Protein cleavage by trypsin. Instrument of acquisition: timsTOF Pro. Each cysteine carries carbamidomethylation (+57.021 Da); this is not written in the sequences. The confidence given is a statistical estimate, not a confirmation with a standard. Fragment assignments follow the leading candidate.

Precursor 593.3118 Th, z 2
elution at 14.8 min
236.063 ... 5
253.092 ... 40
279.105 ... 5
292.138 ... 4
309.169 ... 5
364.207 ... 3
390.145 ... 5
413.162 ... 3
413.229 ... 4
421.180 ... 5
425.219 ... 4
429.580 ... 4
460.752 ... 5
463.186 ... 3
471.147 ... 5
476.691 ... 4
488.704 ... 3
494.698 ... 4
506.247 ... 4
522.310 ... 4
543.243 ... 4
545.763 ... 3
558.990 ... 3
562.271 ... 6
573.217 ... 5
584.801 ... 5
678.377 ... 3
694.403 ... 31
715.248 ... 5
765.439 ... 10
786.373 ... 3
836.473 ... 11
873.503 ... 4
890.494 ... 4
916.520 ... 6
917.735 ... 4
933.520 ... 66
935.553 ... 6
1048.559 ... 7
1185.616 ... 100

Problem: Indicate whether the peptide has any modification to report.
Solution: No reportable modification.

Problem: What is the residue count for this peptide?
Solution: Length: 11 residues.

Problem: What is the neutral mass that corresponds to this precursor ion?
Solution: 1184.609 Da = 2 × (m/z − 1.00728).

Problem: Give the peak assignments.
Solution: 1185.616 [prec+] | 933.520 [y9+] | 253.092 [b2+] | 694.403 [y6+] | 836.473 [y8+] | 765.439 [y7+] | 1048.559 [y10+] | 584.801 [prec-NH3++] | 421.180 [b4+] | 506.247 [b10++] | 413.229 [y3+]

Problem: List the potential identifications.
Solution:
#1 HDPAAPIAHTR | high, 99%

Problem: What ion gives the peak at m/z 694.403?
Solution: The identity of the m/z 694.403 peak is y6+: the last 6 residues (PIAHTR), charge 1+.